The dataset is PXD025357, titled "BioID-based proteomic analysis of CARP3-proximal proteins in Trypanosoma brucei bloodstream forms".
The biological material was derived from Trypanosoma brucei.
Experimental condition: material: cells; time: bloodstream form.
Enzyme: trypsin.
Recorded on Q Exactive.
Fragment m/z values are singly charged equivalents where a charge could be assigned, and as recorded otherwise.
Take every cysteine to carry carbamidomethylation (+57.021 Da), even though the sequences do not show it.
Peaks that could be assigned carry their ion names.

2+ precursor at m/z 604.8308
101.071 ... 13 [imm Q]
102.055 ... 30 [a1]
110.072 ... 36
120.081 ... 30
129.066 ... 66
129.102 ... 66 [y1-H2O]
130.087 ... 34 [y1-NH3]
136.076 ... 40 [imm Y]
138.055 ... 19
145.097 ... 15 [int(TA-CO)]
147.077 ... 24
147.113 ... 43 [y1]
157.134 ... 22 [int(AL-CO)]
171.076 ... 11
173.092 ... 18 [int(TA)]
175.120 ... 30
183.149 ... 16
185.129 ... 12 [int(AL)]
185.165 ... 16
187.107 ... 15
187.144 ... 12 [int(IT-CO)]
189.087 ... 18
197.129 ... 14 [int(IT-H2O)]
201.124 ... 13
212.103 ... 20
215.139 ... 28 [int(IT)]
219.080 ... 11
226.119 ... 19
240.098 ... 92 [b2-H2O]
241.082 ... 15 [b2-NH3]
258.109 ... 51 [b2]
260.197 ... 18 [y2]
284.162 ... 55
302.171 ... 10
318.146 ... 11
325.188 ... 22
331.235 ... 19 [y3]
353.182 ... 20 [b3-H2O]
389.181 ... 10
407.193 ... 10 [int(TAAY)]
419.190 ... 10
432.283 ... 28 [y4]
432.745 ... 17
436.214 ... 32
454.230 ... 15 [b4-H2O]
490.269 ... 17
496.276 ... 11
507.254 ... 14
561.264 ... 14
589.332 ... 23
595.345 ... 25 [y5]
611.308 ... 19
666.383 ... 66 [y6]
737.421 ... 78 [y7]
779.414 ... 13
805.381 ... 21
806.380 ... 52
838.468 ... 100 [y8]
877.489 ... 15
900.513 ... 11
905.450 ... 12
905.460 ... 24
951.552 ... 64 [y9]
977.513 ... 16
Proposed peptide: EQITAAYTALK
Match confidence: 0.99
Alternatives: none found
Mods: none
Chemical formula: C54H89N13O18
From protein: Eukaryotic translation initiation factor 3 subunit 8, putative (Tb10.6k15.2220, Q38AD5)
Protein positions: 556-566
Species: Trypanosoma brucei
Precursor neutral mass: 1207.647 Da